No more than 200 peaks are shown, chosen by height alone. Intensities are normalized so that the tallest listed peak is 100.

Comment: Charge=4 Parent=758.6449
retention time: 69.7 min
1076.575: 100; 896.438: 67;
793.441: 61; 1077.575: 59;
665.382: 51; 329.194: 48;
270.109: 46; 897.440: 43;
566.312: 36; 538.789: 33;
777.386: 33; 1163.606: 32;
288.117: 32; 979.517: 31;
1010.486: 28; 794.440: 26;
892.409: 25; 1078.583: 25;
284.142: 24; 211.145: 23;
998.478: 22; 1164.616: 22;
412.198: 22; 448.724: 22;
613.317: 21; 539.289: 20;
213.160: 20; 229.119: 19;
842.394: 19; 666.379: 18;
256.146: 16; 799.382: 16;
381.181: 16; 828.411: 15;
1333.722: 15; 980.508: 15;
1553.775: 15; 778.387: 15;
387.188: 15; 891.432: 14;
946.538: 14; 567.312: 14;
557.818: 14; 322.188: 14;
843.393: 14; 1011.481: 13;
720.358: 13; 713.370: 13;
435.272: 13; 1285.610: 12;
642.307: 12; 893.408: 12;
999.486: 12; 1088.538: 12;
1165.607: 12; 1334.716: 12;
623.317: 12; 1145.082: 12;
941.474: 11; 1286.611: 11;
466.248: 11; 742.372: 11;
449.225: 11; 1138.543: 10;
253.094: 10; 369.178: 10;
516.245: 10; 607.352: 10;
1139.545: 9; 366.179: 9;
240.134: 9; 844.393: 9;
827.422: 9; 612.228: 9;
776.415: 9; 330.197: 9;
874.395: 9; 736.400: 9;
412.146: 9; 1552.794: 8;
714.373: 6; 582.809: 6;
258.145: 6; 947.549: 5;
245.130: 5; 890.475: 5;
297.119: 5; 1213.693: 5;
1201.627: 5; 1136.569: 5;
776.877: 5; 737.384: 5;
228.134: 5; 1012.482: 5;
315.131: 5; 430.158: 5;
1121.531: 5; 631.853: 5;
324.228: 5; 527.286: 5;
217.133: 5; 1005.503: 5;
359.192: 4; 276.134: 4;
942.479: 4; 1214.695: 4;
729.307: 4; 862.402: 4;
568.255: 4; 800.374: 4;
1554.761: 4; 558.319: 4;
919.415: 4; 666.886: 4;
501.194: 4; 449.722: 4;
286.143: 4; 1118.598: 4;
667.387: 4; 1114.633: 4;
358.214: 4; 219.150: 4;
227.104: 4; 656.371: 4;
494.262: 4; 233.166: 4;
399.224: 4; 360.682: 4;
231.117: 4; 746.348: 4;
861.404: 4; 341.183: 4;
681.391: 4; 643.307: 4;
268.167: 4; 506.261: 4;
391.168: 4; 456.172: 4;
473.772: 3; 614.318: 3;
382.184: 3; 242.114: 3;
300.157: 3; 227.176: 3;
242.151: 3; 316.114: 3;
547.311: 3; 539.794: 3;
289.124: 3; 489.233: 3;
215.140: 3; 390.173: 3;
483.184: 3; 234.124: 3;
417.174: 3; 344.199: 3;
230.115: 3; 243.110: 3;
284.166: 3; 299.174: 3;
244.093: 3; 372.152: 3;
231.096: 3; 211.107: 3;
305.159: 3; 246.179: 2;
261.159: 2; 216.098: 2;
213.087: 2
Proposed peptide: GTEVFPLIGSILHDPAVFQNPGEFHPGR (90%)
Mods: none; Molecular formula: C140H207N37O39; Precursor mass error: +5.0 ppm; Share of listed intensity explained: 28%; Bond coverage: 13 of 27; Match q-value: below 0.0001; Protein: Cytochrome P450 2S1 (Cyp2s1, Q9DBX6); Observed mass: 3030.550 Da
Annotated peaks: {"329.194": "y3 +PGR", "466.248": "y4 +H", "613.317": "y5 +F", "742.372": "y6 +E", "799.382": "y7 +G", "896.438": "y8 +P", "448.724": "y8^2", "1010.486": "y9 +N", "1138.543": "y10 +Q", "1285.610": "y11 +F", "1552.794": "y14 +PAV", "776.877": "y14^2", "288.117": "b3 +GTE", "387.188": "b4 +V", "1114.633": "b11", "1121.531": "y10-17", "270.109": "b3-18", "369.178": "b4-18", "516.245": "b5-18", "1136.569": "b22-18^2", "1201.627": "b23-17^2", "359.192": "a4", "240.134": "internal-IGS-18", "258.145": "internal-IGS", "268.167": "internal-PAV", "324.228": "internal-PLI", "344.199": "internal-VFP", "358.214": "internal-FPL", "366.179": "internal-LHD", "568.255": "internal-PGEFH", "289.124": "b3 13C", "330.197": "y3 13C", "449.225": "y8^2 13C", "449.722": "y8^2 13C2", "614.318": "y5 13C", "897.440": "y8 13C", "1011.481": "y9 13C", "1012.482": "y9 13C2", "1139.545": "y10 13C", "1286.611": "y11 13C"}
Another precursor seems to contribute: IVEGQDAEVGLSPWQVMLFR/3 at m/z 758.72, with b2 213.160, y2 322.188, b4 399.224, y3 435.272, b5 527.286, y4 566.312, b6 642.307, y5 665.382, y6 793.441, b8 842.394, y7 979.517, b10 998.478, y8 1076.575, y9 1163.606

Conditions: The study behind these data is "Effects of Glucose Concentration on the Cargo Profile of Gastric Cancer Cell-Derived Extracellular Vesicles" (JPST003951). Origin (species): Mus musculus. Conditions of this sample: strain: GAN-KP gastric cancer cells; material: extracellular vesicles from conditioned medium. Peptides were generated by digestion with trypsin. Measurements were performed with Q Exactive as the instrument.